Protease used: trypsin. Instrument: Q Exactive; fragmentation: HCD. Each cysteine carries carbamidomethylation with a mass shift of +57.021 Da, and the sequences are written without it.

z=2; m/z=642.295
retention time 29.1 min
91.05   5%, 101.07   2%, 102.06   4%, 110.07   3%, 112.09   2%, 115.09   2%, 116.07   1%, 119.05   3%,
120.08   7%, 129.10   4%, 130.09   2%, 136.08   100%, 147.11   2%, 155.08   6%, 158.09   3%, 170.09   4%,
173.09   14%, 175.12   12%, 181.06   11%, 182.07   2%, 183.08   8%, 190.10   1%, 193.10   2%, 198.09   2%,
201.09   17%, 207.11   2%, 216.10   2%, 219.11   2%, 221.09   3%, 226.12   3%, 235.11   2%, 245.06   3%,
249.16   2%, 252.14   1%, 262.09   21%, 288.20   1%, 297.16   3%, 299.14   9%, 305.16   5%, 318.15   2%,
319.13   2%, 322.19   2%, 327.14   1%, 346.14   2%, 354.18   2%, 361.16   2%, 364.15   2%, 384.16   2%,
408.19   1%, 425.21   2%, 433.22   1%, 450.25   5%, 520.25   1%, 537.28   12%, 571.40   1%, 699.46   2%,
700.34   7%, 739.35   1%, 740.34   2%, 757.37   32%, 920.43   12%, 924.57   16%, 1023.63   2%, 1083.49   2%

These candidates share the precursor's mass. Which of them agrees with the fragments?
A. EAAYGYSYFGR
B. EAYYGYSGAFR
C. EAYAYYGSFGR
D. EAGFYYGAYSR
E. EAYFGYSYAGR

Answer: B (EAYYGYSGAFR). Tally of matched b and y ions: 3 for A, 10 for B, 5 for C, 4 for D and 5 for E.

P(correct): 0.99
Marked peaks: 102.06 -> a1, 112.09 -> immonium R-NH3, 120.08 -> immonium F, 136.08 -> immonium Y, 158.09 -> y1-NH3, 173.09 -> a2, 175.12 -> y1, 183.08 -> b2-H2O, 193.10 -> int. YG-CO, 198.09 -> int. SGA-H2O, 201.09 -> b2, 207.11 -> int. AY-CO, 216.10 -> int. SGA, 219.11 -> int. AF, 221.09 -> int. YG, 235.11 -> int. AY, 299.14 -> int. YY-CO, 305.16 -> y2-NH3, 322.19 -> y2, 327.14 -> int. YY, 346.14 -> b3-H2O, 364.15 -> b3, 384.16 -> int. YYG, 433.22 -> y4-NH3, 450.25 -> y4, 520.25 -> y5-NH3, 537.28 -> y5, 700.34 -> y6, 739.35 -> y7-H2O, 740.34 -> y7-NH3, 757.37 -> y7, 920.43 -> y8, 1083.49 -> y9